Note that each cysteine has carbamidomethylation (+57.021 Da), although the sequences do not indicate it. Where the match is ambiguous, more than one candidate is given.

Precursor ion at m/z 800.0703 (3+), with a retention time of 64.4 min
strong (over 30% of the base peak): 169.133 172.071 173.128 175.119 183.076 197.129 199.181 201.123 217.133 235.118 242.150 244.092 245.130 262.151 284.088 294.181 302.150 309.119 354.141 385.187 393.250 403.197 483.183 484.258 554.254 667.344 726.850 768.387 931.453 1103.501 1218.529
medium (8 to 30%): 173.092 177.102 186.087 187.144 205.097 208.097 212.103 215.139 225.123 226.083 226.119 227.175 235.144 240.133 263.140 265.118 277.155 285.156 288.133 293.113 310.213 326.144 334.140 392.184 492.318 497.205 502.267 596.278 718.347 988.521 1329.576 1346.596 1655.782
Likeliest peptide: LQPFGSLPVIQDGDYTLYESR
Confidence: probable, 90%
Chemical formula: C109H164N26O35 | Precursor mass error: +1.6 ppm | Matched intensity: 27% | Bonds covered: 11 of 20
Ion assignments:
y1	175.12
y2	262.15
b2	242.15
y9	1103.50
y10	1218.53
y7	931.45
PFG internal	302.15
y6	768.39
y4	554.25
y5	667.34
b2-NH3	225.12
PFGSL internal	502.27
LPV internal	310.21
y11	1346.60
y14	1655.78

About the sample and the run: Protease for the digest: trypsin. Peptides were fragmented with HCD.